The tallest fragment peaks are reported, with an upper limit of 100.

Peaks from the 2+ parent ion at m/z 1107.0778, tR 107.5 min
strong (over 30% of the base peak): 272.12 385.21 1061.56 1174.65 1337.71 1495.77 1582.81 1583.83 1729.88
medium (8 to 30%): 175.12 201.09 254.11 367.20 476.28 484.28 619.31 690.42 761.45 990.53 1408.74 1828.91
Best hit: EAALVFSSAYIANDATLSTLR
How sure: very high
Other candidates: none
Chemical formula: C98H157N25O33 | Mass error: +1.6 ppm | Explained intensity: 92% | Backbone bonds with an ion: 15 of 20 | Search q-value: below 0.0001 | Precursor neutral mass: 2212.141 Da
Assigned peaks: [(1729.88, "y16"), (1061.56, "y10"), (1337.71, "y12"), (1582.81, "y15"), (1174.65, "y11"), (272.12, "b3"), (385.21, "b4"), (1495.77, "y14"), (990.53, "y9"), (175.12, "y1"), (476.28, "y4"), (1408.74, "y13"), (761.45, "y7"), (484.28, "b5"), (690.42, "y6"), (254.11, "b3-18"), (367.20, "b4-18"), (201.09, "b2")]

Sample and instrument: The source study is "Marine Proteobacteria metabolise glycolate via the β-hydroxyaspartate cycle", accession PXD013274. Organism of origin: Paracoccus denitrificans PD1222. Recorded for this sample: strain: PD1222; material: cells; time: mid-exponential phase; extract: SDS lysate, tryptic peptides (SP3). Proteins were digested with trypsin. The experiment used Q Exactive as its mass spectrometer.